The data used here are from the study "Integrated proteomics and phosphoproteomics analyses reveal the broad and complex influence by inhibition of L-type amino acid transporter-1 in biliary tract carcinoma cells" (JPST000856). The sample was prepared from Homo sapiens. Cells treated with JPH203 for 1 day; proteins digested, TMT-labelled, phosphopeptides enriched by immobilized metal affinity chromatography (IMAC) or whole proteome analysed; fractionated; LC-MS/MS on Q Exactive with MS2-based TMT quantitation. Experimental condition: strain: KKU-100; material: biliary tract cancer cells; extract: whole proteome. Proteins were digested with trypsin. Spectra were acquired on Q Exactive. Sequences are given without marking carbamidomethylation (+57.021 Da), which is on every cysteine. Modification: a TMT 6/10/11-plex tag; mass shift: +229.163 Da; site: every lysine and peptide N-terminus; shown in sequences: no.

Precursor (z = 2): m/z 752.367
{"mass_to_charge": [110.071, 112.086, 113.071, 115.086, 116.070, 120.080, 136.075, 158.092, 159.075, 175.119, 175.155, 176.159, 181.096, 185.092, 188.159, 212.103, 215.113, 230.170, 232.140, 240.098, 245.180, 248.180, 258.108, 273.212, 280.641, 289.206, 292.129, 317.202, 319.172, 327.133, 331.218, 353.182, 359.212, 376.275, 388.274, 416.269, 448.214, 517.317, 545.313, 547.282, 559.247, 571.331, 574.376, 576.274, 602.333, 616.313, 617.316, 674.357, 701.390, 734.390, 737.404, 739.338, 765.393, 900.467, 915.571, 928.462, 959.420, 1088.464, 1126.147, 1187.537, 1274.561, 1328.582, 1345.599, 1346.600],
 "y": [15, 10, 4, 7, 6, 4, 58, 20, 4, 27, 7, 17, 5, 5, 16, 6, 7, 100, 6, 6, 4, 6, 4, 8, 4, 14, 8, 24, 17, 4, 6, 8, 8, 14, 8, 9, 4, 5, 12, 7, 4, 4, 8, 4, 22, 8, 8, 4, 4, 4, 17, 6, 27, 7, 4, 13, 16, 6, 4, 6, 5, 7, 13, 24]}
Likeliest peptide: SVEGYYQESGR
ID confidence: confident
Lower-ranked matches: -
Modifications: only the fixed ones
Calculated mass: 1502.7204 Da
Share of listed intensity explained: 65%
Bond coverage: 10 of 10
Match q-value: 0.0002
Species: Homo sapiens
Observed mass: 1502.719 Da
Fragment assignments:
m/z 230.17: intact tag
m/z 136.08: imm Y
m/z 765.39: b5
m/z 175.12: y1
m/z 317.20: b1
m/z 602.33: b4
m/z 158.09: y1-NH3
m/z 737.40: a5
m/z 319.17: y3
m/z 959.42: y8
m/z 289.21: a1
m/z 928.46: b6
m/z 545.31: b3
m/z 112.09: imm R-NH3
m/z 416.27: b2
m/z 388.27: a2
m/z 292.13: internal YQ
m/z 900.47: a6
m/z 215.11: y2-NH3
m/z 1088.46: y9
m/z 1187.54: y10
m/z 739.34: y6
m/z 232.14: y2
m/z 240.10: internal QE-H2O
m/z 517.32: a3
m/z 576.27: y5
m/z 448.21: y4
m/z 327.13: internal YY
m/z 559.25: y5-NH3
m/z 258.11: internal QE